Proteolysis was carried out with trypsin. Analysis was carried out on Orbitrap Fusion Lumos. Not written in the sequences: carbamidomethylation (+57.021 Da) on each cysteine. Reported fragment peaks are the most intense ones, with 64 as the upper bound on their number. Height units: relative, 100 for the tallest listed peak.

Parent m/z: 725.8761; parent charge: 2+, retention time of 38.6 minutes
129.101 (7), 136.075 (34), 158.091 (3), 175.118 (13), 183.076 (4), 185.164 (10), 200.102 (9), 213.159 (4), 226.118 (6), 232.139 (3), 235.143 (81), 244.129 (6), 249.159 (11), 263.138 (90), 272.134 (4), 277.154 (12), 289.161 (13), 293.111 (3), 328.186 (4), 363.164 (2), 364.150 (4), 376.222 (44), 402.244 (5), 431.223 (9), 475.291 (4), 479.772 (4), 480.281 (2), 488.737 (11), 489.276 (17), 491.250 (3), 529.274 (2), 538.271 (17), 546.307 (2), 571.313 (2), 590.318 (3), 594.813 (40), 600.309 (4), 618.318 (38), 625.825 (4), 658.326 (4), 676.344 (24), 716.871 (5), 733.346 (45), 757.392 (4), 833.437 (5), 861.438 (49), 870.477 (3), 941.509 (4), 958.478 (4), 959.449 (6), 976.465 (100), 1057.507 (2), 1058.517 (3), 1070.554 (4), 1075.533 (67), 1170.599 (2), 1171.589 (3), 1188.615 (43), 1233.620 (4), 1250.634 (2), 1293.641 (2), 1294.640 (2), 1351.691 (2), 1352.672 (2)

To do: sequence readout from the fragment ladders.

With a charge of 2+, the precursor at m/z 725.8761 amounts to 1449.738 Da as a neutral molecule.

y ions: C-terminus first, starting mass water plus a proton (19.018):
y1 175.118: +156.100 = R
y2 232.139: +57.021 = G
y3 289.161: +57.022 = G
y4 402.244: +113.083 = L/I
y5 489.276: +87.032 = S
y6 618.318: +129.042 = E
y7 733.346: +115.028 = D
y8 861.438: +128.092 = K
y9 976.465: +115.027 = D
y10 1075.533: +99.068 = V
y11 1188.615: +113.082 = L/I
y12 1351.691: +163.076 = Y
Spacing between the final y ion and MH+: 99.05 = V

b series, read from the N-terminus, beginning at a proton (1.007):
b2 263.138: +262.131 = possibly V + Y
b3 376.222: +113.084 = L/I
b4 475.291: +99.069 = V
b5 590.318: +115.027 = D
b7 833.437: +243.119 = possibly D + K, or G + W, or R + S

The match is VYLVDKDESIGGR (calculated mass 1449.746 Da). The ladders do not distinguish L from I.

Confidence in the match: firm
Fragment ions:
- 136.08: Y immonium
- 158.09: y1-NH3
- 175.12: y1
- 185.16: int LV-CO
- 213.16: int LV
- 232.14: y2
- 235.14: a2
- 244.13: int DK
- 249.16: int YL-CO
- 263.14: b2
- 272.13: y3-NH3
- 277.15: int YL
- 289.16: y3
- 328.19: int LVD
- 376.22: b3
- 402.24: y4
- 431.22: y8 2+
- 475.29: b4
- 488.74: y9 2+
- 489.28: y5
- 491.25: int YLVD
- 538.27: y10 2+
- 590.32: b5
- 594.81: y11 2+
- 600.31: y6-H2O
- 618.32: y6
- 676.34: y12 2+
- 716.87: parent-H2O 2+
- 733.35: y7
- 833.44: b7
- 861.44: y8
- 976.47: y9
- 1058.52: y10-NH3
- 1075.53: y10
- 1170.60: y11-H2O
- 1171.59: y11-NH3
- 1188.62: y11
- 1351.69: y12